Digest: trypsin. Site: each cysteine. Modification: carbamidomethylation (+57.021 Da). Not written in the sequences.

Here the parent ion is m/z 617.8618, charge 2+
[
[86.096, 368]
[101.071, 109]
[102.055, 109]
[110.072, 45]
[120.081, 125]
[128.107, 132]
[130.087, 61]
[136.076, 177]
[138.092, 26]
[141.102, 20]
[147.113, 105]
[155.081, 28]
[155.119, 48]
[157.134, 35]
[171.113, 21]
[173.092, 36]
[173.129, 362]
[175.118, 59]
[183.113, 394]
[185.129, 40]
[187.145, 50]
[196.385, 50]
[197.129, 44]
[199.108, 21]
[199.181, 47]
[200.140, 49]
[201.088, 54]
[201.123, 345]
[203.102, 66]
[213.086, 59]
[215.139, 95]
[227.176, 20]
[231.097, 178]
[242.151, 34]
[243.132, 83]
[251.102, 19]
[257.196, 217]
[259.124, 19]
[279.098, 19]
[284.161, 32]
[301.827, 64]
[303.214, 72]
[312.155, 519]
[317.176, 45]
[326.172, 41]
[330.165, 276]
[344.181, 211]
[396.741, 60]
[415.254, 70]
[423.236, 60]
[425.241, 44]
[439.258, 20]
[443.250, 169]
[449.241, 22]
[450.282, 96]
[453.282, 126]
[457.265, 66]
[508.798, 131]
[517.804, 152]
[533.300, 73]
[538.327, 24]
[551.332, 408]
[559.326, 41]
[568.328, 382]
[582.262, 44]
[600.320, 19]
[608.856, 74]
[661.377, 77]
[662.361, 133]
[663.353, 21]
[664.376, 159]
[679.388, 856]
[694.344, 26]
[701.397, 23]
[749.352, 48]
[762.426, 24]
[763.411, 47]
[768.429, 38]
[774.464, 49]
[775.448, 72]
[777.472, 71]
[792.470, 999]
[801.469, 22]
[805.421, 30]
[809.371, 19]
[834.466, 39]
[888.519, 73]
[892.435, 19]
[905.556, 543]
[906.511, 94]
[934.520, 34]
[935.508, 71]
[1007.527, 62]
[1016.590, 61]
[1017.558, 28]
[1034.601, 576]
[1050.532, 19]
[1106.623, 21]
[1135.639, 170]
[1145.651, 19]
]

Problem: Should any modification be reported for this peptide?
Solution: No.

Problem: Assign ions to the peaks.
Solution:
* 86.10 = imm(L/I)
* 101.07 = imm(Q)
* 102.06 = imm(E)
* 120.08 = imm(F)
* 130.09 = y1-NH3
* 147.11 = y1
* 173.13 = a2
* 183.11 = b2-H2O
* 199.18 = int(LL-CO)
* 201.12 = b2
* 203.10 = int(TE-CO)
* 213.09 = int(TE-H2O)
* 215.14 = int(EL-CO)
* 227.18 = int(LL)
* 231.10 = int(TE)
* 242.15 = int(LQ)
* 243.13 = int(EL)
* 303.21 = y2
* 312.16 = b3-H2O
* 326.17 = int(TEL-H2O)
* 330.17 = b3
* 344.18 = int(TEL)
* 396.74 = y6²⁺
* 415.25 = a4
* 425.24 = b4-H2O
* 443.25 = b4
* 450.28 = y3
* 453.28 = y7²⁺
* 457.27 = int(TELL)
* 508.80 = y8-H2O²⁺
* 517.80 = y8²⁺
* 538.33 = b5-H2O
* 551.33 = y4
* 559.33 = y9-H2O²⁺
* 568.33 = y9²⁺
* 608.86 = precursor-H2O²⁺
* 661.38 = y5-H2O
* 662.36 = y5-NH3
* 679.39 = y5
* 774.46 = y6-H2O
* 775.45 = y6-NH3
* 792.47 = y6
* 905.56 = y7
* 1016.59 = y8-H2O
* 1034.60 = y8
* 1135.64 = y9

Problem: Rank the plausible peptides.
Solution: VTELLQTFRK
Confidence: almost certain, 99%

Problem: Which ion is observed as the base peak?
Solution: Identity of m/z 792.470: y6 - the last 6 residues (LQTFRK), charge 1+.

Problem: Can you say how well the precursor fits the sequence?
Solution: Taking 617.8613 as the calculated m/z, the error equals +0.7 ppm.

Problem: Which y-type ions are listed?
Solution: y1, y2, y3, y4, y5, y6, y7, y8 and y9.